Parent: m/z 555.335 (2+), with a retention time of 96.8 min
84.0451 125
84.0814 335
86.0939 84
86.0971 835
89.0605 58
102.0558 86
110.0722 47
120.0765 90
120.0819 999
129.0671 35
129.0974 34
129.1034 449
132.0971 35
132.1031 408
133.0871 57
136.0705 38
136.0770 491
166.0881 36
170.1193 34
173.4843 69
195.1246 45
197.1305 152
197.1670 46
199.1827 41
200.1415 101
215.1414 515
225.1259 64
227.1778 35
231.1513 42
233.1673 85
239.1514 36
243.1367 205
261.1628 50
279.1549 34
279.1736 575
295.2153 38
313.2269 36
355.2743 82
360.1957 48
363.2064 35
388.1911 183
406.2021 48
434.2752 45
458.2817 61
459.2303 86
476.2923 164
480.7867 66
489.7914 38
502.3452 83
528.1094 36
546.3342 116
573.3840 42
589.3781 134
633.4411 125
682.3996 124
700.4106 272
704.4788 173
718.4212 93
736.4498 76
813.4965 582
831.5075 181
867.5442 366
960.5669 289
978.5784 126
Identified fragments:
* 132.1031 = y1 +L
* 279.1736 = y2 +F
* 633.4411 = y5 +KLI
* 704.4788 = y6 +A
* 867.5442 = y7 +Y
* 434.2752 = y7²⁺
* 243.1367 = b2 +EL
* 406.2021 = b3 +Y
* 718.4212 = b6 +AKL
* 831.5075 = b7 +I
* 978.5784 = b8 +F
* 489.7914 = b8²⁺
* 261.1628 = y2-H2O
* 225.1259 = b2-H2O
* 388.1911 = b3-H2O
* 459.2303 = b4-H2O
* 700.4106 = b6-H2O
* 813.4965 = b7-H2O
* 960.5669 = b8-H2O
* 480.7867 = b8-H2O²⁺
* 102.0558 = a1
* 215.1414 = a2
* 546.3342 = precursor-H2O²⁺
* 199.1827 = int. LI-CO
* 200.1415 = int. AK
* 227.1778 = int. LI
* 313.2269 = int. AKL
* 355.2743 = int. KLI
* 363.2064 = int. YAK
* 476.2923 = int. LYAK
* 502.3452 = int. KLIF
* 84.0451 = Imm-E-H2O
* 84.0814 = Imm-K-NH3
* 86.0971 = Imm-L/I
* 120.0819 = Imm-F
* 136.0770 = Imm-Y
Ranked matches: {"ELYAKLIFL": 0.99}
Calculated mass: 1108.6532 Da | Matched intensity: 80% | Cleavages seen: 6 of 8 | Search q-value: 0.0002 | Source protein: Piezo-type mechanosensitive ion channel component 1 (PIEZO1, Q92508) | Residues: 2498-2506 | Taxon: Homo sapiens

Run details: Origin (species): Homo sapiens. The sample: run type: fraction series; strain: SK-N-MC expressing HLA-A*02:01; material: cells; health: Ewing sarcoma; treatment: interferon gamma; dose: 100 IU/mL; time: 24 h; extract: HLA class I peptides (bb7.2 immunoprecipitation); fraction: 3. Undigested sample; no protease applied. The measurements used Orbitrap Fusion as the mass spectrometer and HCD for fragmentation.